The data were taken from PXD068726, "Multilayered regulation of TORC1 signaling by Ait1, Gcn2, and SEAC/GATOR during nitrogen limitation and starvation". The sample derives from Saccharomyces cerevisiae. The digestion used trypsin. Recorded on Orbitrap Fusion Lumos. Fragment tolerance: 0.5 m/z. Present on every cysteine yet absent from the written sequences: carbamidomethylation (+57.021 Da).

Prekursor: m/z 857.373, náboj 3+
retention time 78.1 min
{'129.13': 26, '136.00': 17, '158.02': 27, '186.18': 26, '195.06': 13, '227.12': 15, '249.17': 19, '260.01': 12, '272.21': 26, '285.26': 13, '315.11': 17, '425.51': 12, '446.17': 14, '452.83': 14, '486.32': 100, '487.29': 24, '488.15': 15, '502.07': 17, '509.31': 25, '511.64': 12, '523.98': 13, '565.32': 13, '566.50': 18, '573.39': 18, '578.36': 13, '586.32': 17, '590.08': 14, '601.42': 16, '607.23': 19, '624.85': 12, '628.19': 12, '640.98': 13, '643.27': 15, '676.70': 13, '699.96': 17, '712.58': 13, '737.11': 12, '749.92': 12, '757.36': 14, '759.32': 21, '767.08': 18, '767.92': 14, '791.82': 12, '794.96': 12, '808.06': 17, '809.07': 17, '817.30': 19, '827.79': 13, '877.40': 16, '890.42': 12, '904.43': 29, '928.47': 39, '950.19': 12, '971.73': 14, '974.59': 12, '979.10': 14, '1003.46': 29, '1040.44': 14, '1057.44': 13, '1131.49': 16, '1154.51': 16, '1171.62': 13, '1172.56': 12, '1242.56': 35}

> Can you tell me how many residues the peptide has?
A total of 23 residues.

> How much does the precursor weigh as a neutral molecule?
Neutral mass = 3 × (m/z − 1.00728) = 2569.097 Da.

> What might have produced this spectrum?
NAESKDSDGVQVANES(ph)EEDPELK (0.99)

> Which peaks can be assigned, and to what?
y4 486.32, y5 601.42, y9²⁺ 578.36, b2 186.18, b3 315.11, b9 904.43, b9²⁺ 452.83, b10 1003.46, b11 1131.49, b11²⁺ 566.50, y1-H2O 129.13, y8-H3PO4 928.47, y9-H3PO4 1057.44, y10-H3PO4 1171.62, y10-H3PO4²⁺ 586.32, y11-H3PO4 1242.56, a2 or b3²⁺ 158.02, y4 isotope 487.29, y10-H3PO4 isotope 1172.56

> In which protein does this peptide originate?
Peroxisomal membrane protein import receptor PEX19 (PEX19, Q07418), residues 47 to 69.

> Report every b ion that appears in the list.
b2, b3, b9, b10 and b11.

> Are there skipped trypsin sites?
1, after K5.

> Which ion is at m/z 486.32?
m/z 486.32, ion y4, the last 4 residues (PELK), charge 1+.